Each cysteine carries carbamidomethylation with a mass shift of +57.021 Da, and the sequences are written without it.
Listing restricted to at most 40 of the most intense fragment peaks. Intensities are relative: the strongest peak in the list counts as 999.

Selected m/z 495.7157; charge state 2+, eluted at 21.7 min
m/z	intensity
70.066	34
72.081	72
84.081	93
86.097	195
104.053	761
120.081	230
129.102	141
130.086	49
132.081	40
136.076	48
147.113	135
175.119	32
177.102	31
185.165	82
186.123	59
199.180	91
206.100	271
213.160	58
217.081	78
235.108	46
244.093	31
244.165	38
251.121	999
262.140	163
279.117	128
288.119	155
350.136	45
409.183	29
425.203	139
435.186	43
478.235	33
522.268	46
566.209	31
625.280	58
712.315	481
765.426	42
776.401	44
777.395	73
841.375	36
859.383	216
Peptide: MFSEAYDK
Conf.: 0.99
Modifications: none; Calculated monoisotopic mass: 989.4164 Da; Precursor error: +0.4 ppm; Backbone bonds with an ion: 6 of 7; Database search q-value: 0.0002; Organism: Psylliodes chrysocephalus; Observed mass: 989.417 Da
Assigned peaks:
84.081: imm K-NH3
104.053: imm M
120.081: imm F
129.102: y1-H2O
130.086: y1-NH3
136.076: imm Y
147.113: y1
217.081: int. SE
235.108: int. FS
251.121: a2
262.140: y2
279.117: b2
288.119: int. SEA
350.136: int. AYD
425.203: y3
435.186: int. FSEA
625.280: y5
712.315: y6
841.375: y7-H2O
859.383: y7

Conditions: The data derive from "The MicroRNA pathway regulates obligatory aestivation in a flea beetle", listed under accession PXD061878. The sample is from Psylliodes chrysocephalus. The protease used was trypsin. Instrument = Q Exactive; fragmentation = HCD.